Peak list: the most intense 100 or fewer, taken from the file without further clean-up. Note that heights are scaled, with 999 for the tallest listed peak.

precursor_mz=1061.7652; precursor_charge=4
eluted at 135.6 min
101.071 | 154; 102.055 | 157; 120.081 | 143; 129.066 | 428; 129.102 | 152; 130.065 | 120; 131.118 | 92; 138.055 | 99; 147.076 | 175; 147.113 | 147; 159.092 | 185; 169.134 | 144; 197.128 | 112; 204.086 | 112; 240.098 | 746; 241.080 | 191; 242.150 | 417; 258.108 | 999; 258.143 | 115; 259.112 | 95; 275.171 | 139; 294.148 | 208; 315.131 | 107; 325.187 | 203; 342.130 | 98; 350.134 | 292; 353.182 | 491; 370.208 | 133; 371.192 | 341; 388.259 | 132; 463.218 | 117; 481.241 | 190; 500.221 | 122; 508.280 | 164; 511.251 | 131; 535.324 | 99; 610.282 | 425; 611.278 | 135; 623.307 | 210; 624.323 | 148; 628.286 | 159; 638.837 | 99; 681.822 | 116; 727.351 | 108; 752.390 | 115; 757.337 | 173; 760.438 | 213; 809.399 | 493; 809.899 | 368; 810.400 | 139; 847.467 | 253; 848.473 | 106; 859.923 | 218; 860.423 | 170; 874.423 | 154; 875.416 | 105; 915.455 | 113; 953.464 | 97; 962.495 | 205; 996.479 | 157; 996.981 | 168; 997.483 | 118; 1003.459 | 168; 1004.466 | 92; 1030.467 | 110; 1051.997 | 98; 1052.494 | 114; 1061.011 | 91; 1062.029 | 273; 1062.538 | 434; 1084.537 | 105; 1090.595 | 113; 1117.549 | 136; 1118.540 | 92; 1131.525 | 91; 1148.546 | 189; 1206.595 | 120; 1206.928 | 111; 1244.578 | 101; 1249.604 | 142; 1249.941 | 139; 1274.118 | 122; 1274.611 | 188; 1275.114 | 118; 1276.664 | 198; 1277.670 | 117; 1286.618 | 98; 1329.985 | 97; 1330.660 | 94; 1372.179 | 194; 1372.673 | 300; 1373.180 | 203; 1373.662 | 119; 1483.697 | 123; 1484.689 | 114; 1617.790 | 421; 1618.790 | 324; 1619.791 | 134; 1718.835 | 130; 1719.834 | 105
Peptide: EQLQEFVQSHFQPVGQELQSWTPEDWKDSPQFLQK
How sure: 99%
PTMs: none
Formula: C193H279N49O60
Calculated monoisotopic mass: 4243.0287 Da
Bond coverage: 18 of 34
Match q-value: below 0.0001
Protein: Trehalase (Treh, Q9JLT2)
Residues: 81-115
Annotation: 147.113 -> y1 | 275.171 -> y2 | 388.259 -> y3 | 535.324 -> y4 | 760.438 -> y6 | 847.467 -> y7 | 962.495 -> y8 | 1090.595 -> y9 | 1276.664 -> y10 | 638.837 -> y10²⁺ | 1617.790 -> y13 | 809.399 -> y13²⁺ | 1718.835 -> y14 | 859.923 -> y14²⁺ | 996.479 -> y16²⁺ | 1274.118 -> y21²⁺ | 1372.179 -> y23²⁺ | 997.483 -> y33⁴⁺ | 258.108 -> b2 | 371.192 -> b3 | 628.286 -> b5 | 874.423 -> b7 | 129.102 -> y1-H2O | 258.143 -> y2-NH3 | 1051.997 -> y17-NH3²⁺ | 240.098 -> b2-H2O | 241.080 -> b2-NH3 | 353.182 -> b3-H2O | 481.241 -> b4-H2O | 610.282 -> b5-H2O | 1483.697 -> b12-H2O | 102.055 -> a1 | 169.134 -> PV-CO internal | 197.128 -> PV internal | 242.150 -> QL internal | 315.131 -> GQE internal | 325.187 -> QPV internal | 342.130 -> PED internal | 370.208 -> QLQ internal | 500.221 -> QSHF internal | 511.251 -> PVGQE internal | 101.071 -> Imm-Q | 120.081 -> Imm-F | 159.092 -> Imm-W | 259.112 -> b2 13C | 809.899 -> y13²⁺ 13C | 810.400 -> y13²⁺ 13C2 | 848.473 -> y7 13C | 860.423 -> y14²⁺ 13C | 996.981 -> y16²⁺ 13C | 1052.494 -> y17-NH3²⁺ 13C | 1274.611 -> y21²⁺ 13C | 1275.114 -> y21²⁺ 13C2 | 1277.670 -> y10 13C | 1372.673 -> y23²⁺ 13C | 1373.180 -> y23²⁺ 13C2 | 1484.689 -> b12-H2O 13C | 1618.790 -> y13 13C | 1619.791 -> y13 13C2 | 1719.834 -> y14 13C

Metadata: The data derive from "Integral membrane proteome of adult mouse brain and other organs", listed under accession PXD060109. Taxon: Mus musculus. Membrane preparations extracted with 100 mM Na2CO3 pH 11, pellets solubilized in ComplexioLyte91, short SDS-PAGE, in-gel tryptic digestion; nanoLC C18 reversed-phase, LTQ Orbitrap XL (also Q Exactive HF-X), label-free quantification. Recorded for this sample: genotype: wild type; material: kidney; extract: integral membrane fraction (carbonate-extracted); time: adult. Proteins were cut into peptides with trypsin.